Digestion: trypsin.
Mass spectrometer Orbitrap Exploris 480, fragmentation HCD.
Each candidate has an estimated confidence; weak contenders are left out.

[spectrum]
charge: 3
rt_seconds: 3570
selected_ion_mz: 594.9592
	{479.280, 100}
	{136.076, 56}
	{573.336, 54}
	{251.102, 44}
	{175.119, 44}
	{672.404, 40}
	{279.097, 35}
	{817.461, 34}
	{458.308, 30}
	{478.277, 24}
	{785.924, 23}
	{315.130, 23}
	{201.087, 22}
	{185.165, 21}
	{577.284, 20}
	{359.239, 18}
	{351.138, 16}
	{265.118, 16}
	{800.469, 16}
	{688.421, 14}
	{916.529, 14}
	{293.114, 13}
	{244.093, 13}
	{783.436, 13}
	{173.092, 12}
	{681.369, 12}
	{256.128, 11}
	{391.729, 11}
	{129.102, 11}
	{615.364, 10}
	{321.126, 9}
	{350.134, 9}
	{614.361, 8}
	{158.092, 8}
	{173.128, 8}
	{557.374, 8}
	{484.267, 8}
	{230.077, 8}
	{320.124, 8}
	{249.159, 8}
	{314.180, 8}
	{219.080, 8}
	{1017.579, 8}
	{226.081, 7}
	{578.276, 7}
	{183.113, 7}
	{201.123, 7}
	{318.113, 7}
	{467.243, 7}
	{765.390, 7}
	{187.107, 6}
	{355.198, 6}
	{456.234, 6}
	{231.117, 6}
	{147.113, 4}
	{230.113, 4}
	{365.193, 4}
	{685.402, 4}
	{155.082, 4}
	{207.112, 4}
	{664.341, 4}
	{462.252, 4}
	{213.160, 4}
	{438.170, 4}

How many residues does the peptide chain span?
16 residues.

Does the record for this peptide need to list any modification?
No, none.

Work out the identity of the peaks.
136.08,immonium Y
158.09,y1-17
175.12,y1
230.08,int(DGG)
265.12,a2
293.11,b2
359.24,y3
391.73,y7-18^2
438.17,b3-18
458.31,y4
484.27,y10-18^2
573.34,y5
672.40,y6
783.44,y7-17
800.47,y7

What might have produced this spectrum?
EYYINDGGAQVDVLAR
Estimated probability: 99%

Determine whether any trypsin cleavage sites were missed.
The peptide contains none.

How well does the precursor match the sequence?
Since the calculated m/z is 594.9601, the error works out to -1.5 ppm.